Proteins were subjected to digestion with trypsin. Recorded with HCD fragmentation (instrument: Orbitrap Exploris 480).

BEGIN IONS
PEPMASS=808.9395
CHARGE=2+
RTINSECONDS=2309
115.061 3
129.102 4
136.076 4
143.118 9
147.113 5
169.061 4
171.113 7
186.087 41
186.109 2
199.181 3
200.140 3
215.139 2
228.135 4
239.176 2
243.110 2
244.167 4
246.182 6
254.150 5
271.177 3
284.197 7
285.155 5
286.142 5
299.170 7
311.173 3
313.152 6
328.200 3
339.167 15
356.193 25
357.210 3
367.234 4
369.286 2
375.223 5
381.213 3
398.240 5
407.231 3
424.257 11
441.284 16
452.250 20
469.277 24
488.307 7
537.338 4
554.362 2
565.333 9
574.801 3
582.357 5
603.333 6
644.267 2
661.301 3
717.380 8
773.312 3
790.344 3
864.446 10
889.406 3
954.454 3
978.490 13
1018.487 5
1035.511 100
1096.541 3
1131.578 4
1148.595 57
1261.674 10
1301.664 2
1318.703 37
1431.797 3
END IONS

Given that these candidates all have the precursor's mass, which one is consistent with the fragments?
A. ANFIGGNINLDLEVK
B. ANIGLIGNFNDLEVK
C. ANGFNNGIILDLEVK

B, peptide ANIGLIGNFNDLEVK. Compare the matched b and y ions: 7 for A, 19 for B and 8 for C.

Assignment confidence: confident, 99%
Annotation: 129.102 -> y(1)-H2O | 143.118 -> internal IG-CO | 147.113 -> y(1) | 169.061 -> b(2)-NH3 | 171.113 -> internal IG | 186.087 -> b(2) | 200.140 -> internal NI-CO | 228.135 -> internal NI | 246.182 -> y(2) | 271.177 -> a(3) | 284.197 -> internal IGL | 285.155 -> internal NIG | 299.170 -> b(3) | 328.200 -> a(4) | 339.167 -> b(4)-NH3 | 356.193 -> b(4) | 357.210 -> y(3)-H2O | 375.223 -> y(3) | 398.240 -> internal NIGL | 441.284 -> a(5) | 452.250 -> b(5)-NH3 | 469.277 -> b(5) | 488.307 -> y(4) | 554.362 -> a(6) | 565.333 -> b(6)-NH3 | 574.801 -> y(10)++ | 582.357 -> b(6) | 603.333 -> y(5) | 717.380 -> y(6) | 864.446 -> y(7) | 978.490 -> y(8) | 1018.487 -> y(9)-NH3 | 1035.511 -> y(9) | 1131.578 -> y(10)-NH3 | 1148.595 -> y(10) | 1261.674 -> y(11) | 1301.664 -> y(12)-NH3 | 1318.703 -> y(12) | 1431.797 -> y(13)